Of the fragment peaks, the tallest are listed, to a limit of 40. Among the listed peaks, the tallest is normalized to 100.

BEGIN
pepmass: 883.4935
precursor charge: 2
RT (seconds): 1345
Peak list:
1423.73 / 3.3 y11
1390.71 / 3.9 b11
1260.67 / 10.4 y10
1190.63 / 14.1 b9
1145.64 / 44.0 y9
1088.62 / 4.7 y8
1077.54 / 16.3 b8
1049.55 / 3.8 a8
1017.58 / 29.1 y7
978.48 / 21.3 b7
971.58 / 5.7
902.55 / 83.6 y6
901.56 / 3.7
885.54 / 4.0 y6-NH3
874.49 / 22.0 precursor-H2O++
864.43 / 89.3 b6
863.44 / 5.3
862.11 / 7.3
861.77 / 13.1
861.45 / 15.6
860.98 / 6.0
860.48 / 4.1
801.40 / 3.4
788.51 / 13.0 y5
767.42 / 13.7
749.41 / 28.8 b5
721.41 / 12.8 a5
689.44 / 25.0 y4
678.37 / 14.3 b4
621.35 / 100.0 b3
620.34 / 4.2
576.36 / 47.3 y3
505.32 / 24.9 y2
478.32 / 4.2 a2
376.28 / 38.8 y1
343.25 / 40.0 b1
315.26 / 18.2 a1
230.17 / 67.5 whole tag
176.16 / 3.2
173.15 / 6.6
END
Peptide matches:
  (+229.16)-LYDGAN(+0.98)NVIAEK(+229.16) | very high
Formula: C73[13C]8H130N16[15N]2O25 | Calculated mass: 1764.9664 Da | Precursor error: +3.4 ppm | Matched intensity: 90% | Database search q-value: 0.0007 | Measured neutral mass: 1764.972 Da | Residues whose order the peaks leave open: none

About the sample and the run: The specimen is from Chlamydomonas reinhardtii. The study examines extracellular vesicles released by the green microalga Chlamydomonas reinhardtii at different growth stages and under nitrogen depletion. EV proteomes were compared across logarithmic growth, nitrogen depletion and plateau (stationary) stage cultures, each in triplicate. Experimental condition: material: extracellular vesicles from culture medium. enzyme=trypsin. Fragmentation was carried out by HCD, with Orbitrap Fusion as the instrument.